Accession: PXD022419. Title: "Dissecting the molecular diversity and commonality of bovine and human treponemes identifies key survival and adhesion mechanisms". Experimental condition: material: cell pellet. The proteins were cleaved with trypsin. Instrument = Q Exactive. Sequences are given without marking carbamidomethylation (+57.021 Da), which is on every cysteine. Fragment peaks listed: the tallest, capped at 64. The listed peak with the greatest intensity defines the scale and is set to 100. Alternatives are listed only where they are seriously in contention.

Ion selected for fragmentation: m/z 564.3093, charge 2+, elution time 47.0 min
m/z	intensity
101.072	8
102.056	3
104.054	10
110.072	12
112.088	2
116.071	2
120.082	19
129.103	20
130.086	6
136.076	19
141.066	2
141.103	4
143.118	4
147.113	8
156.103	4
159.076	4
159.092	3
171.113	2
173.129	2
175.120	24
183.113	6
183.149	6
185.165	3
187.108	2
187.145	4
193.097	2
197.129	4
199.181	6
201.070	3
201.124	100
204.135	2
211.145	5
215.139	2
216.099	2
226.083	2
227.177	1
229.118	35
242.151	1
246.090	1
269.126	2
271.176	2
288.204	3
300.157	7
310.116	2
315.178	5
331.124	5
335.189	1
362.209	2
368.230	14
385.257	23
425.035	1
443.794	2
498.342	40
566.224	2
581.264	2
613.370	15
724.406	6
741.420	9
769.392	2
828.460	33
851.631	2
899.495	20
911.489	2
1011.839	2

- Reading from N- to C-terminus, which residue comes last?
  R (arginine).

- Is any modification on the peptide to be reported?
  No, none to report.

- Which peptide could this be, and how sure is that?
  * DLASQDLPIR: secure, 99%

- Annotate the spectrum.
  y1 +R	175.120
y2 +I	288.204
y3 +P	385.257
y4 +L	498.342
y5 +D	613.370
y6 +Q	741.420
y7 +S	828.460
y8 +A	899.495
b2 +DL	229.118
b3 +A	300.157
y2-NH3	271.176
y3-NH3	368.230
y6-NH3	724.406
y6-H2O++	362.209
a2	201.124
internal AS-H2O	141.066
internal AS	159.076
internal LP-CO	183.149
internal LP	211.145
internal SQ	216.099
internal SQD	331.124
immonium Q	101.072
immonium R-NH3	112.088

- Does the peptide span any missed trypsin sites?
  No missed cleavages.